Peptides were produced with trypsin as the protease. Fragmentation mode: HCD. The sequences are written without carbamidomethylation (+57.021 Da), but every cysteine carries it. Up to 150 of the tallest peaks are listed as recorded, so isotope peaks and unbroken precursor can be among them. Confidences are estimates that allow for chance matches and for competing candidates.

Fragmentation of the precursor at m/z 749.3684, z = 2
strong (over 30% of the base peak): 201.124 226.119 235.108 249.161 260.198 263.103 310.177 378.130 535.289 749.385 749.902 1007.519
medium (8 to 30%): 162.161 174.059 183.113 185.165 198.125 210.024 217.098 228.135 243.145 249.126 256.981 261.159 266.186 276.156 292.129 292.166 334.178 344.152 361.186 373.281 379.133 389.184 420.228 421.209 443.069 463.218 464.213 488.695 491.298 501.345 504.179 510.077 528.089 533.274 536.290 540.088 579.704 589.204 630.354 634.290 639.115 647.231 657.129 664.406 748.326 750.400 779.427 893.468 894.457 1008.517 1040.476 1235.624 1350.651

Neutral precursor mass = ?
1496.722 Da, from (m/z − 1.00728) × 2.

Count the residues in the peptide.
A total of 12 residues.

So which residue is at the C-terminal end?
Lysine [K].

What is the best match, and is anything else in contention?
FDDLNNDYQIIK
Match confidence: 99%

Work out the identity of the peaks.
* 378.130 = b3
* 1007.519 = y8
* 263.103 = b2
* 260.198 = y2
* 235.108 = a2
* 893.468 = y7
* 1235.624 = y10
* 664.406 = y5
* 779.427 = y6
* 1008.517 = y8 13C
* 379.133 = b3 13C
* 1350.651 = y11
* 373.281 = y3
* 501.345 = y4

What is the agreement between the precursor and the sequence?
m/z (calc) = 749.3646; error = +5.0 ppm.

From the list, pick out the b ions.
b2 and b3.

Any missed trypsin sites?
No.